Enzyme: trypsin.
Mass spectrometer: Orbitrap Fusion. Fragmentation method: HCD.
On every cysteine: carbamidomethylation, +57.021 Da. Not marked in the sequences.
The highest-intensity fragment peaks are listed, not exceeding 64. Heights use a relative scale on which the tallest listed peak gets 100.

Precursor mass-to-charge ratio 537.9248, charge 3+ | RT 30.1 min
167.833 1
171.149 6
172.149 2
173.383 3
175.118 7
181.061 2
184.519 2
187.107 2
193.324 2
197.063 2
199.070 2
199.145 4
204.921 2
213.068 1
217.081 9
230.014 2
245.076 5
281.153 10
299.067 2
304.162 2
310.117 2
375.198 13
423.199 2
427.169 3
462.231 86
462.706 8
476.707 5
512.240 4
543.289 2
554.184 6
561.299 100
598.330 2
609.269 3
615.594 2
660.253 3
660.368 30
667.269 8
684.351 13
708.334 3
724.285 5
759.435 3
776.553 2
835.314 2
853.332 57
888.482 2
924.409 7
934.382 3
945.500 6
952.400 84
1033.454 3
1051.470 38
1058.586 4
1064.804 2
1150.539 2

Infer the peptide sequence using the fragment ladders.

The precursor ion (m/z 537.9248, charge 3+) has a neutral mass of 1610.753 Da.

y ions read from the C-terminal end; the starting point is water plus a proton (19.018):
y1 175.118: +156.100 = R
y2 304.162: +129.044 = E
y3 375.198: +71.036 = A
y4 462.231: +87.033 = S
y5 561.299: +99.068 = V
y6 660.368: +99.069 = V
y7 759.435: +99.067 = V
y8 888.482: +129.047 = E
y9 945.500: +57.018 = G
y10 1058.586: +113.086 = L/I
Between the last y ion and the whole peptide (MH+): 553.17 = a stretch that the mass alone does not identify

Series: b; read from: N-terminus; start: a proton (1.007):
b2 245.076: +244.069 = possibly D + E, or M(+15.99) + P (order not shown)
b ion 554.184: +309.108 = a stretch that the mass alone does not identify
b ion 667.269: +113.085 = L/I
b ion 724.285: +57.016 = G
b ion 853.332: +129.047 = E
b ion 952.400: +99.068 = V
b ion 1051.470: +99.070 = V
b ion 1150.539: +99.069 = V

Reading, N- to C-terminus: [244.069 Da][309.108 Da]LGEVVVSAER (unresolved stretches are given as masses). Each L may be isoleucine.

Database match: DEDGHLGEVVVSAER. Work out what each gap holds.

The gap of 244.069 is DE, calculated 244.070.
The gap of 309.108 is DGH, calculated 309.107.
The peptide's calculated mass is 1610.754 Da.

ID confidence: 0.99
Peak annotations: 171.15 (internal VV-CO), 175.12 (y1), 187.11 (internal VS), 199.15 (internal VV), 217.08 (a2), 245.08 (b2), 281.15 (y5++), 304.16 (y2), 310.12 (internal DGH), 375.20 (y3), 423.20 (internal DGHL), 427.17 (b8++), 462.23 (y4), 476.71 (b9++), 543.29 (y5-H2O), 554.18 (b5), 561.30 (y5), 598.33 (y11++), 660.37 (y6), 667.27 (b6), 684.35 (y13++), 724.29 (b7), 759.44 (y7), 835.31 (b8-H2O), 853.33 (b8), 888.48 (y8), 924.41 (a9), 934.38 (b9-H2O), 945.50 (y9), 952.40 (b9), 1033.45 (b10-H2O), 1051.47 (b10), 1058.59 (y10), 1150.54 (b11)